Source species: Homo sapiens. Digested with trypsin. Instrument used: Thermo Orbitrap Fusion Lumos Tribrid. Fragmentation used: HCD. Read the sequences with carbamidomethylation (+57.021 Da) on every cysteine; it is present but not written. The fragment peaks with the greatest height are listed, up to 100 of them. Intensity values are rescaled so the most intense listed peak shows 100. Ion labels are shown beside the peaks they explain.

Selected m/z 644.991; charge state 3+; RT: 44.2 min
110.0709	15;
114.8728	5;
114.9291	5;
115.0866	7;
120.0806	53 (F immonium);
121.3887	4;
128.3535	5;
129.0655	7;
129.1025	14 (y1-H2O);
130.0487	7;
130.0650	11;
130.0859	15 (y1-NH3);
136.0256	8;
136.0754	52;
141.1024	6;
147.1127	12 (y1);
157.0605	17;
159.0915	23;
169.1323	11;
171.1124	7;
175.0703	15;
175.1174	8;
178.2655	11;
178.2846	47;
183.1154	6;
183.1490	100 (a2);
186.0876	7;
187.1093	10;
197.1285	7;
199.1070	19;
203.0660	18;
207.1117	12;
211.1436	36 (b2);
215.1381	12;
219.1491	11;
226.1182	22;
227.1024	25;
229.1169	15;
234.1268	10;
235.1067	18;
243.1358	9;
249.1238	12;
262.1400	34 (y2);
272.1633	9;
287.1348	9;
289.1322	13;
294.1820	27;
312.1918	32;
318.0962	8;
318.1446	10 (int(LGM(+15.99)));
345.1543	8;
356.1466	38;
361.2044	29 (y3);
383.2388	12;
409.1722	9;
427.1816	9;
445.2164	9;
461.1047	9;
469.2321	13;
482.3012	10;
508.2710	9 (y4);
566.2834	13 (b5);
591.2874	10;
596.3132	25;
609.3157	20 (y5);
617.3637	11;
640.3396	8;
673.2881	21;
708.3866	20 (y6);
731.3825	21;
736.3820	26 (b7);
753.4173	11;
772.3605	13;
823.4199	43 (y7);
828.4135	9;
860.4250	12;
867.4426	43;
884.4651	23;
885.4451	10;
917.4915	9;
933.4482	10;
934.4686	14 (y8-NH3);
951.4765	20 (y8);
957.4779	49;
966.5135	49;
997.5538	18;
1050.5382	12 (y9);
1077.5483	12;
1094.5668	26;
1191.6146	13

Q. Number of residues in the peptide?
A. Residues: 17.

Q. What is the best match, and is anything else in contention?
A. PIPEELGM(+15.99)VQDVTFVDK - 99%

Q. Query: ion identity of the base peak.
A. It is a2 at m/z 183.1490: the first 2 residues (PI), charge 1+, minus CO.

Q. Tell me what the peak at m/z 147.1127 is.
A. The peak at m/z 147.1127 is assigned to y1, which represents the last residue (K), charge 1+.

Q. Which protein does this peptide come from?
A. Cochlin (COCH, O43405), residues 304 to 320.

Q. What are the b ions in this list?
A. b2, b5 and b7.